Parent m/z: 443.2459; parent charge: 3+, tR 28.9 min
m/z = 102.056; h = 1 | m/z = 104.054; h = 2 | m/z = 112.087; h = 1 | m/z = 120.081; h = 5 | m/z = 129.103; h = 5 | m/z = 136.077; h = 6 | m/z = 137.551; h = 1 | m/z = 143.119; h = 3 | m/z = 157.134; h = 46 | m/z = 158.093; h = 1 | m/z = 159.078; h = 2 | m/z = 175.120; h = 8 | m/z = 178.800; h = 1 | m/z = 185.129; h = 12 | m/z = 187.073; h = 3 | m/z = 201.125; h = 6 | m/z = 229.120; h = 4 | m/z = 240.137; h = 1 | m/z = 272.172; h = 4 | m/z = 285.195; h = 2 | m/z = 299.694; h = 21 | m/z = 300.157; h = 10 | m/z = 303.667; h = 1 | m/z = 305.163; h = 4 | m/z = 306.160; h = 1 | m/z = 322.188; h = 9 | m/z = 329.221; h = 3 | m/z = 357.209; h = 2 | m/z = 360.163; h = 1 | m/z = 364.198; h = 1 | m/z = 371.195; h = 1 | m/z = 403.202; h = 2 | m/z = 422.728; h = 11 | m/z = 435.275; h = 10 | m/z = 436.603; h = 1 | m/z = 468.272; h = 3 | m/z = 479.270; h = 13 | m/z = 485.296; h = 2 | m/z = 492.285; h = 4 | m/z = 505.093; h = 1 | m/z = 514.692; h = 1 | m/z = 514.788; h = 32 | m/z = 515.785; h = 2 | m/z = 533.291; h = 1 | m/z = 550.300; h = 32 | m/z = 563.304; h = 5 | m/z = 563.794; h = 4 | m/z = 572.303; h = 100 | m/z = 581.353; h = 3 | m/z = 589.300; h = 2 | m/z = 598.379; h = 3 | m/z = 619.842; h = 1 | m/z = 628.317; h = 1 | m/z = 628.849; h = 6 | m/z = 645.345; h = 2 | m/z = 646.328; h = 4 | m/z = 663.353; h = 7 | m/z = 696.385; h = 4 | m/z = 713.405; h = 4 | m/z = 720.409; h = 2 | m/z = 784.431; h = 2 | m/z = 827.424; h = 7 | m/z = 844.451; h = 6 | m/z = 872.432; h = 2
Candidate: ALDAIMDLGRPR
Estimated confidence: very strong
Modified residues: none
Error: +6.1 ppm
Intensity explained: 72%
Backbone bonds with an ion: 10 of 11
Observed mass: 1326.716 Da
Residues the ladder does not order: G9-R10
Identified fragments: 572.303 [y10++]; 157.134 [a2]; 514.788 [y9++]; 299.694 [y5++]; 479.270 [y8++]; 185.129 [b2]; 422.728 [y7++]; 300.157 [b3]; 175.120 [y1]; 827.424 [y7-NH3]; 201.125 [internal LD-CO]; 628.849 [y11++]; 844.451 [y7]; 696.385 [y6-NH3]; 713.405 [y6]; 229.120 [internal LD]; 563.794 [y10-NH3++]; 272.172 [y2]; 581.353 [y5-NH3]; 187.073 [internal DA]; 598.379 [y5]; 468.272 [y4-NH3]; 357.209 [y6++]; 485.296 [y4]; 159.078 [internal DA-CO]; 104.054 [imm M]; 371.195 [b4]; 619.842 [y11-H2O++]; 112.087 [imm R-NH3]; 360.163 [internal IMD]; 158.093 [y1-NH3]

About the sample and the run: Organism of origin: Desulfofundulus sp. TPOSR. Protease: trypsin. MS2 spectra: HCD, acquired on Orbitrap Exploris 480.